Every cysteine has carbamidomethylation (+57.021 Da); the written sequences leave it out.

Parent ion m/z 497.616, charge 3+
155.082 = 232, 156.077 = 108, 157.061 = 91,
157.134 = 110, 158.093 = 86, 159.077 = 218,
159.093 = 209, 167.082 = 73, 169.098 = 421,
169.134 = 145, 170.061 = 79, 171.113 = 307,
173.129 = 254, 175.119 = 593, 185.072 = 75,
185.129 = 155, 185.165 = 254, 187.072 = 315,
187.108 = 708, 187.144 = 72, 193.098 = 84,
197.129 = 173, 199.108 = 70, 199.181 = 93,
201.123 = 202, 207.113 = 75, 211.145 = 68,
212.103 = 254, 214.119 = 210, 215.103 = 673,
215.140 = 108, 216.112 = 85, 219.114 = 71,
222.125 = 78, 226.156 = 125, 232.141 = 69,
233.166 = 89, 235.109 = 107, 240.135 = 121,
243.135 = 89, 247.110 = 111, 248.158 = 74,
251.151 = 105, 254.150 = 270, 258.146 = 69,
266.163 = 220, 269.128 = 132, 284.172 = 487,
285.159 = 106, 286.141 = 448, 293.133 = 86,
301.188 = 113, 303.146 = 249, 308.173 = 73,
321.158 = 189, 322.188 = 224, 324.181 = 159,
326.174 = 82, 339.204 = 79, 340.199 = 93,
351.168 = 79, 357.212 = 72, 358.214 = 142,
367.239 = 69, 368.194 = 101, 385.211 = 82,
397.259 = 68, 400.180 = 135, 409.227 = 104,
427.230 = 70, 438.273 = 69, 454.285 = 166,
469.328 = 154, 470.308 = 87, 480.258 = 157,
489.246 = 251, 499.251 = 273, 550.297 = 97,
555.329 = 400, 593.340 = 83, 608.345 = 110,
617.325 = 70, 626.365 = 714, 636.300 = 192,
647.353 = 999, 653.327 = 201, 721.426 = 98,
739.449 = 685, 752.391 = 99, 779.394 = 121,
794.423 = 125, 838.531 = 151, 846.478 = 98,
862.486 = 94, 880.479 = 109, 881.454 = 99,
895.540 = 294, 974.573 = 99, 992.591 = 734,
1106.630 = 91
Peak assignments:
187.108,a2
215.103,b2
254.150,int PGV
258.146,a3
266.163,y2-18
284.172,y2
285.159,int AVN
286.141,b3
308.173,int GLH
357.212,a4
368.194,int VNPG
385.211,b4
397.259,y3
438.273,int PGVIA
454.285,y4
499.251,b5
555.329,y5
608.345,y6-18
626.365,y6
636.300,b7-17
653.327,b7
721.426,y7-18
739.449,y7
752.391,b8
838.531,y8
895.540,y9
974.573,y10-18
992.591,y10
1106.630,y11
Proposed sequence: VN[Deamidated]AVNPGVIATGLHK, 95%
Modified residues: deamidation on N2
Chemical formula: C66H111N19O20
Monoisotopic mass: 1489.8253 Da
Matched intensity: 42%
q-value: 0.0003

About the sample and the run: The analysed material came from Bombyx mori. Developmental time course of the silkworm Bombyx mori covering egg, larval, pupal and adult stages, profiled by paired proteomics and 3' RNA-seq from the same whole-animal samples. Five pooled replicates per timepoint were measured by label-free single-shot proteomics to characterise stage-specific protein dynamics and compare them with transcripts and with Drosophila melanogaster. Conditions of this sample: material: whole animal; time: pupa, day 3 post-pupation; stage: pupa. Digest: trypsin. MS/MS on Orbitrap Exploris 480, fragmentation by HCD.